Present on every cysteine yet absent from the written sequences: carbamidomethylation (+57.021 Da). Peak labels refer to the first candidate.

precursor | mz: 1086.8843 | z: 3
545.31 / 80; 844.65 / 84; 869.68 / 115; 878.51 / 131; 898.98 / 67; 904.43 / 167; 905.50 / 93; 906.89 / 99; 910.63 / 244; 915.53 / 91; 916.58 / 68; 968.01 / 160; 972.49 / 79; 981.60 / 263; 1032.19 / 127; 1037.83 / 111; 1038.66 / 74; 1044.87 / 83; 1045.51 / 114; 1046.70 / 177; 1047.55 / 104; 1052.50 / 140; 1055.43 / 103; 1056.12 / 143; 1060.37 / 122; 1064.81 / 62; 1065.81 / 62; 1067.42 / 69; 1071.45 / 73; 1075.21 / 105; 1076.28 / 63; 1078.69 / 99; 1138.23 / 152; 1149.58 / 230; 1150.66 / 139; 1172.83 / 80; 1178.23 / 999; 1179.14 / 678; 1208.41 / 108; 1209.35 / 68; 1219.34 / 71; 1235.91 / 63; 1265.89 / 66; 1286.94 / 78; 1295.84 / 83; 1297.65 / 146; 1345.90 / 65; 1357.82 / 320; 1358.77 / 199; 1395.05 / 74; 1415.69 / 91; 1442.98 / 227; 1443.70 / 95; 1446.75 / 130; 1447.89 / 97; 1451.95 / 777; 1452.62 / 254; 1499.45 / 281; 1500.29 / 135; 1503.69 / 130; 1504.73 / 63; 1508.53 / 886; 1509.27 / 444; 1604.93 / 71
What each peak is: [(844.65, "y7"), (915.53, "y8 +A"), (1078.69, "y9 +Y"), (1149.58, "y10 +A"), (1446.75, "y13 +PSL"), (1503.69, "y14 +G"), (1604.93, "y15 +T"), (981.60, "y18 2+ +PFL"), (1032.19, "y19 2+ +T"), (1415.69, "y25 2+"), (1067.42, "b9"), (1297.65, "b11 +ET"), (878.51, "b15 2+"), (906.89, "b16 2+ +G"), (1055.43, "b19 2+ +PSL"), (1172.83, "b21 2+ +AY"), (1208.41, "b22 2+ +A"), (1265.89, "b23 2+ +D"), (1345.90, "b24 2+ +C"), (1395.05, "b25 2+ +V"), (1451.95, "b26 2+ +L"), (1508.53, "b27 2+ +L"), (972.49, "y18-H2O 2+"), (1046.70, "b19-H2O 2+"), (1499.45, "b27-H2O 2+"), (916.58, "y8 iso1"), (1150.66, "y10 iso1"), (1447.89, "y13 iso1"), (1504.73, "y14 iso1")]
Putative IDs: {"NLNSHLEMQETPFLTGPSLAYADCVLLPK": "90%"}
Modifications: only the fixed ones
Formula: C145H228N36O45S2
Monoisotopic mass: 3257.6101 Da
Error: +6.4 ppm
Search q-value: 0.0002
Protein match: Chloride intracellular channel exc-4 (CGI_10017823, K1R973)

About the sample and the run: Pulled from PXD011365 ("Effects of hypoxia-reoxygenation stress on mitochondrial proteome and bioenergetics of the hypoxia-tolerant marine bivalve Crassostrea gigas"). Taxonomy: Magallana gigas. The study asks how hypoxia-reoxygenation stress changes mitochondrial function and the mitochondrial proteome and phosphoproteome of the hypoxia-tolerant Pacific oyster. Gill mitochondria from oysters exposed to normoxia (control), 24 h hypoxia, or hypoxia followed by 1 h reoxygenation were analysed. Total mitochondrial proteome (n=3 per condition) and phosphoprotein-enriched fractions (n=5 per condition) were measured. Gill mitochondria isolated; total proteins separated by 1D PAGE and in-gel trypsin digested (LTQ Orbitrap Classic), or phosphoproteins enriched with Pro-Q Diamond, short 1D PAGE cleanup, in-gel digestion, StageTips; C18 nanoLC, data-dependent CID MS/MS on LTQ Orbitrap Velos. Sample details: material: gill mitochondria; extract: phosphoprotein-enriched mitochondrial proteins. The digest was prepared with trypsin. Fragment m/z values are accurate only to about 0.5.